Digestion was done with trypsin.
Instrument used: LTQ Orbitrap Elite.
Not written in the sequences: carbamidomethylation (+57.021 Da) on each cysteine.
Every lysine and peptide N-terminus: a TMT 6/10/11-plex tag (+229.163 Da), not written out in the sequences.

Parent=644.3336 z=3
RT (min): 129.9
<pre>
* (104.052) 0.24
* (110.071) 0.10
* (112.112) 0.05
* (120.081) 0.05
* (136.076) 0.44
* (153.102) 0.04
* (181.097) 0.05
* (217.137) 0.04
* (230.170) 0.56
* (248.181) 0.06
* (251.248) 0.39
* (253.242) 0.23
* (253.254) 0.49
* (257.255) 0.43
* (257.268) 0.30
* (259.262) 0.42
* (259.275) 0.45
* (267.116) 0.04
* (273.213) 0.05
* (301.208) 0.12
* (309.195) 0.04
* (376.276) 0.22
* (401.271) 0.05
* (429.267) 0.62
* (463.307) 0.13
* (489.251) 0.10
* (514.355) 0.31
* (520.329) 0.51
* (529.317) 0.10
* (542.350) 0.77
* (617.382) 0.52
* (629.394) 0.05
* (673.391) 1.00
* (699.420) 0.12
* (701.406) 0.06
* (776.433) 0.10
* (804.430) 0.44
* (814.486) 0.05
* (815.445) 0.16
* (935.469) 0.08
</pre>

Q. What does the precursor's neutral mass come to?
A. Result 1929.979 Da; calc: (m/z − 1.00728) × 3.

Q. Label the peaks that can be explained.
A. 376.276 y1, 463.307 y2, 520.329 y3, 617.382 y4, 309.195 y4 2+, 301.208 b1, 429.267 b2, 542.350 b3, 673.391 b4, 804.430 b5, 935.469 b6, 701.406 y5-NH3, 815.445 y6-H2O, 273.213 a1, 401.271 a2, 514.355 a3, 776.433 a5, 104.052 M immonium, 136.076 Y immonium, 230.170 cleaved tag

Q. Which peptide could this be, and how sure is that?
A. AQIMMMYDTPGSK (confidence 99%)